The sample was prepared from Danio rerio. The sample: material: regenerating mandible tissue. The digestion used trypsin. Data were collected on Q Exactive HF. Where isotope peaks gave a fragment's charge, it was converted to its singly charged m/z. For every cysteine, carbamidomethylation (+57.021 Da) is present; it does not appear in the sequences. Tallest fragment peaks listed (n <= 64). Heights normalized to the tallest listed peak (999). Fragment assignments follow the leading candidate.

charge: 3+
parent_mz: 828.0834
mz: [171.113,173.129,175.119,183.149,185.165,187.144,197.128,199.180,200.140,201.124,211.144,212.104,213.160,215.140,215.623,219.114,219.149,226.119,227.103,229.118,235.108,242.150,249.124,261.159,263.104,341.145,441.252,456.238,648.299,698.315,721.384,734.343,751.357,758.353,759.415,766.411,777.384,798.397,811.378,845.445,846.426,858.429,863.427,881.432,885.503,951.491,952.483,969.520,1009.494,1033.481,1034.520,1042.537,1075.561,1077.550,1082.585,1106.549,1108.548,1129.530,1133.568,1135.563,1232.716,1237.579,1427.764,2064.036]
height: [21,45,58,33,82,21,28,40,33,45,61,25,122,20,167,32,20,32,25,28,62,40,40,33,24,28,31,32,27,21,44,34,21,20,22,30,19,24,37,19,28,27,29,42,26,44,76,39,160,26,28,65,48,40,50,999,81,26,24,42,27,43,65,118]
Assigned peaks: 766.411 is y7+, 881.432 is y8+ +D, 952.483 is y9+ +A, 1009.494 is y10+ +G, 1106.549 is y11+ +P, 1237.579 is y12+ +M, 1135.563 is y22++, 213.160 is b2+ +IV, 441.252 is b4+ +MP, 969.520 is b10+, 1082.585 is b11+ +I, 863.427 is y8-H2O+, 951.491 is b10-H2O+, 185.165 is a2+, 187.144 is TI-CO internal, 197.128 is TI-H2O internal, 215.140 is TI internal, 226.119 is PGA internal, 235.108 is DF-CO internal, 263.104 is DF internal, 341.145 is PGAD internal
Peptide candidates:
* IVMPSVSGPTIYMPGADFNLTGSK [highly likely]
PTMs: none
Molecular formula: C111H176N26O34S2
Theoretical neutral mass: 2481.2284 Da
Backbone bonds with an ion: 10 of 23
Source protein: AHNAK nucleoprotein (ahnak, F1QZ50)
Position in protein: 814-837
Organism: Danio rerio
Observed mass: 2481.228 Da
Order not shown by the fragments: I1-V2, M3-P4, S5-T10, F18-K24